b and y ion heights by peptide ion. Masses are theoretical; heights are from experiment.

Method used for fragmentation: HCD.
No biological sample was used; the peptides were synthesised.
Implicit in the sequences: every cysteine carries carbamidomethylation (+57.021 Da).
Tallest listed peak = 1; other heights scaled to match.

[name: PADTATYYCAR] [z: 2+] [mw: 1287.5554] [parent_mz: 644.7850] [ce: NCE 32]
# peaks
1191.510 <0.75> = y10; 1120.473 <1.00> = y9; 1005.446 <0.53> = y8
904.398 <0.59> = y7; 833.361 <0.97> = y6; 732.313 <0.36> = y5
569.250 <0.33> = y4; 557.257 <0.09> = b6; 456.209 <0.15> = b5
406.187 <0.15> = y3; 385.172 <0.23> = b4; 284.124 <0.90> = b3
246.156 <0.06> = y2; 175.119 <0.22> = y1; 169.097 <0.69> = b2

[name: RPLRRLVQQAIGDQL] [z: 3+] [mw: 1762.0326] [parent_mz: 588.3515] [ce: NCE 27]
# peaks
816.476 <0.54> = b14 2+; 803.973 <0.10> = y14 2+; 755.447 <0.05> = y13 2+
752.447 <1.00> = b13 2+; 694.933 <0.23> = b12 2+; 666.423 <0.31> = b11 2+
616.330 <0.04> = y6; 609.881 <0.28> = b10 2+; 574.362 <0.08> = b9 2+
510.333 <0.06> = b8 2+; 432.209 <0.03> = y4; 375.187 <0.03> = y3
340.227 <0.04> = b5 2+; 260.160 <0.22> = y2; 254.161 <0.04> = b2
132.102 <0.47> = y1

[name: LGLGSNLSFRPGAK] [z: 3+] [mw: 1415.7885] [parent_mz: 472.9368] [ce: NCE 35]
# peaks
1133.606 <0.14> = y11; 989.553 <0.14> = y9; 875.510 <0.32> = y8
762.426 <1.00> = y7; 675.394 <0.27> = y6; 652.359 <0.47> = y13 2+
623.849 <0.24> = y12 2+; 600.330 <0.10> = b12 2+; 567.307 <0.72> = y11 2+
538.796 <0.21> = y10 2+; 495.280 <0.14> = y9 2+; 438.259 <0.12> = y8 2+
372.224 <0.34> = y4; 341.218 <0.09> = b4; 171.113 <0.62> = b2
147.113 <0.70> = y1

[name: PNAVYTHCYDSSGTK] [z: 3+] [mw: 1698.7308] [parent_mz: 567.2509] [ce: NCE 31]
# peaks
1318.537 <0.21> = y11; 1155.474 <0.18> = y10; 1054.426 <0.23> = y9
917.367 <0.56> = y8; 801.846 <1.00> = y14 2+; 757.336 <0.42> = y7
744.825 <0.89> = y13 2+; 709.306 <0.53> = y12 2+; 659.772 <0.91> = y11 2+
646.320 <0.06> = b6; 594.273 <0.19> = y6; 578.240 <0.28> = y10 2+
545.272 <0.12> = b5; 527.717 <0.64> = y9 2+; 479.246 <0.71> = y5
472.208 <0.14> = b8 2+; 459.187 <0.05> = y8 2+; 382.208 <0.13> = b4
305.182 <0.09> = y3; 283.140 <0.43> = b3; 248.160 <0.14> = y2
212.103 <0.82> = b2; 147.113 <0.75> = y1

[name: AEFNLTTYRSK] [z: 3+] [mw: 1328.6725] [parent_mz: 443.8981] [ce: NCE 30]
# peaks
982.532 <0.13> = y8; 868.489 <0.39> = y7; 755.405 <1.00> = y6
654.357 <0.67> = y5; 629.825 <0.11> = y10 2+; 575.282 <0.02> = b5
565.304 <0.54> = y9 2+; 553.309 <0.25> = y4; 491.769 <0.23> = y8 2+
462.198 <0.03> = b4; 434.748 <0.17> = y7 2+; 390.246 <0.07> = y3
378.206 <0.11> = y6 2+; 348.155 <0.02> = b3; 327.682 <0.06> = y5 2+
277.158 <0.01> = y4 2+; 234.145 <0.03> = y2; 201.087 <0.50> = b2
147.113 <0.04> = y1

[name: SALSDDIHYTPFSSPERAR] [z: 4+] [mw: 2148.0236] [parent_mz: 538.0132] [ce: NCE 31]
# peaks
939.442 <0.05> = y16 2+; 780.900 <0.06> = y13 2+; 724.357 <0.36> = y12 2+
688.004 <0.04> = y18 3+; 664.325 <0.86> = y17 3+; 655.828 <0.42> = y11 2+
626.631 <1.00> = y16 3+; 597.620 <0.16> = y15 3+; 574.296 <0.17> = y10 2+
559.278 <0.12> = y14 3+; 523.773 <0.13> = y9 2+; 520.935 <0.09> = y13 3+
483.241 <0.24> = y12 3+; 383.200 <0.09> = y10 3+; 272.160 <0.06> = b3
266.154 <0.01> = y4 2+; 201.632 <0.02> = y3 2+; 175.119 <0.08> = y1
159.076 <0.33> = b2

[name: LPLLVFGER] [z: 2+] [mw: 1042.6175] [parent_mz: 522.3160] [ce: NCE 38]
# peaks
930.541 <0.24> = y8; 833.488 <0.66> = y7; 720.404 <1.00> = y6
607.320 <0.66> = y5; 536.381 <0.01> = b5; 508.251 <0.44> = y4
465.774 <0.16> = y8 2+; 437.312 <0.05> = b4; 361.183 <0.11> = y3
324.228 <0.34> = b3; 304.164 <0.01> = y5 2+; 304.162 <0.01> = y2
211.144 <0.71> = b2; 175.119 <0.14> = y1

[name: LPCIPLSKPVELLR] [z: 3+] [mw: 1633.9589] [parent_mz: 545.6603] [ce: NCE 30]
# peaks
1151.715 <0.23> = y10; 761.445 <0.52> = y13 2+; 726.451 <0.92> = y6
712.918 <0.34> = y12 2+; 632.903 <0.40> = y11 2+; 576.361 <1.00> = y10 2+
530.330 <0.22> = y4; 484.259 <0.14> = b4; 371.175 <0.47> = b3
363.729 <0.44> = y6 2+; 211.144 <0.31> = b2; 175.119 <0.19> = y1

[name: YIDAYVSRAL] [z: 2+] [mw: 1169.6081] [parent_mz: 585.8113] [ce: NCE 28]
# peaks
1007.552 <0.06> = y9; 968.484 <0.02> = b8; 894.468 <1.00> = y8
779.441 <0.23> = y7; 708.404 <0.27> = y6; 626.282 <0.02> = b5
545.341 <0.22> = y5; 463.219 <0.05> = b4; 446.272 <0.12> = y4
392.182 <0.15> = b3; 359.240 <0.02> = y3; 277.155 <0.15> = b2
203.139 <0.02> = y2; 132.102 <0.02> = y1

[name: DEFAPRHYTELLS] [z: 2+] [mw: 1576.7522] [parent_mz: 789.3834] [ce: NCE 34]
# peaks
1359.633 <0.05> = b11; 1246.549 <0.21> = b10; 1186.621 <0.04> = y10
1117.506 <0.03> = b9; 1115.584 <0.16> = y9; 1016.458 <0.08> = b8
853.395 <0.22> = b7; 716.336 <0.07> = b6; 680.320 <0.26> = b11 2+
623.778 <1.00> = b10 2+; 559.257 <0.29> = b9 2+; 558.296 <0.05> = y9 2+
508.733 <0.16> = b8 2+; 463.182 <0.07> = b4; 427.201 <0.09> = b7 2+
392.145 <0.29> = b3; 245.077 <0.50> = b2; 219.134 <0.18> = y2
110.071 <0.05> = immonium H; 106.050 <0.04> = y1

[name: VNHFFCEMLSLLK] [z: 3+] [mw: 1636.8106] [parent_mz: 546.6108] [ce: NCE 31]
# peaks
1287.648 <0.03> = y10; 1140.579 <0.02> = y9; 1065.428 <0.14> = b8
993.511 <0.15> = y8; 934.388 <0.49> = b7; 833.480 <0.47> = y7
805.345 <0.21> = b6; 769.878 <0.07> = y12 2+; 712.857 <0.03> = y11 2+
704.438 <0.80> = y6; 645.314 <0.38> = b5; 573.397 <1.00> = y5
533.218 <0.03> = b8 2+; 498.246 <0.35> = b4; 497.259 <0.05> = y8 2+
467.697 <0.10> = b7 2+; 460.313 <0.84> = y4; 403.176 <0.04> = b6 2+
373.281 <0.16> = y3; 352.722 <0.03> = y6 2+; 351.178 <0.31> = b3
323.161 <0.05> = b5 2+; 260.197 <0.41> = y2; 147.113 <0.27> = y1

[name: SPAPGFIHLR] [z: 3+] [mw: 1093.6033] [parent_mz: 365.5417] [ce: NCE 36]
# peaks
910.526 <0.01> = y8; 839.489 <0.10> = y7; 742.436 <1.00> = y6
685.414 <0.27> = y5; 557.272 <0.01> = b6; 538.346 <0.42> = y4
455.767 <0.01> = y8 2+; 425.262 <0.72> = y3; 420.248 <0.23> = y7 2+
410.203 <0.02> = b5; 371.722 <0.11> = y6 2+; 343.211 <0.04> = y5 2+
288.203 <0.32> = y2; 269.677 <0.07> = y4 2+; 256.129 <0.06> = b3
213.135 <0.19> = y3 2+; 185.092 <0.36> = b2; 175.119 <0.50> = y1